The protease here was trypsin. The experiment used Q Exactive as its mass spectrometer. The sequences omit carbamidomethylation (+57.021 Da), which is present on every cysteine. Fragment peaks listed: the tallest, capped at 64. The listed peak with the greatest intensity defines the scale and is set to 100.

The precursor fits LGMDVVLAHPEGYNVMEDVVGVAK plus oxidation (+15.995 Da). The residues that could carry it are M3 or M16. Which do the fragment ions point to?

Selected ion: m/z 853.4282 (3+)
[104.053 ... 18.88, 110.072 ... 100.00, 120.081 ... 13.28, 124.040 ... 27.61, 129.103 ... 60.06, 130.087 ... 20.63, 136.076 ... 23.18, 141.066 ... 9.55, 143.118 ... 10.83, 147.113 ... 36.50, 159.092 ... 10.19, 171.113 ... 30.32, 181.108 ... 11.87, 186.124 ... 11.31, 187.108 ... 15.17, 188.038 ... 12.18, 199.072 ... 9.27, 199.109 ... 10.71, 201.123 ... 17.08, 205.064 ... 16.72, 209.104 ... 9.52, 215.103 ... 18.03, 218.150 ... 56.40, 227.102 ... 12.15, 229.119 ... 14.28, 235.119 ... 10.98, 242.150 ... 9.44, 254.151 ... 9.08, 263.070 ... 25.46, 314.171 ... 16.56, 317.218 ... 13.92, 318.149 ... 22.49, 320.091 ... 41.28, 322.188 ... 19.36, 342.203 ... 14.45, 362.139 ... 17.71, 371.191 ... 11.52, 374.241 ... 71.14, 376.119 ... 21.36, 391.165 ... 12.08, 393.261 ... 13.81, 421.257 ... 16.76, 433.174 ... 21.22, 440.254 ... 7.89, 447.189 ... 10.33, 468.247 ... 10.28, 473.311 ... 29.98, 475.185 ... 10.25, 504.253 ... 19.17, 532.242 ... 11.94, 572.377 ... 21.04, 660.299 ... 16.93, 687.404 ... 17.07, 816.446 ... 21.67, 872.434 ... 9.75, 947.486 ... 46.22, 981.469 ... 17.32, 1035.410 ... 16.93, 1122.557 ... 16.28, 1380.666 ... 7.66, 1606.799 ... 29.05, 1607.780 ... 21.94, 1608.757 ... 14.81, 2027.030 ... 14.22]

Checked against b3 at 318.149, b4 at 433.174 and y9 at 947.486: M3 fits, no fit for M16. The modification lies on M3, hence LGM[Oxidation]DVVLAHPEGYNVMEDVVGVAK.

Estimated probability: 99%
Fragment matches: 104.053 imm(M); 110.072 imm(H); 129.103 y1-18; 130.087 y1-17; 136.076 imm(Y); 143.118 a2; 147.113 y1; 171.113 b2; 181.108 internal AH-28; 187.108 internal DV-28; 199.109 internal PE-28; 201.123 y2-17; 205.064 internal GM[Oxidation]; 209.104 internal AH; 215.103 internal DV; 218.150 y2; 227.102 internal PE; 235.119 internal HP; 254.151 b3-64; 263.070 internal M[Oxidation]D; 314.171 internal DVV; 317.218 y3; 318.149 b3; 320.091 internal GM[Oxidation]D; 322.188 internal LAH; 362.139 internal M[Oxidation]DV; 371.191 internal DVVG; 374.241 y4; 376.119 internal MED; 421.257 internal VLAH; 433.174 b4; 447.189 internal PEGY; 468.247 b5-64; 473.311 y5; 475.185 internal VMED; 532.242 b5; 572.377 y6; 660.299 internal PEGYNV; 687.404 y7; 816.446 y8; 947.486 y9; 2027.030 y19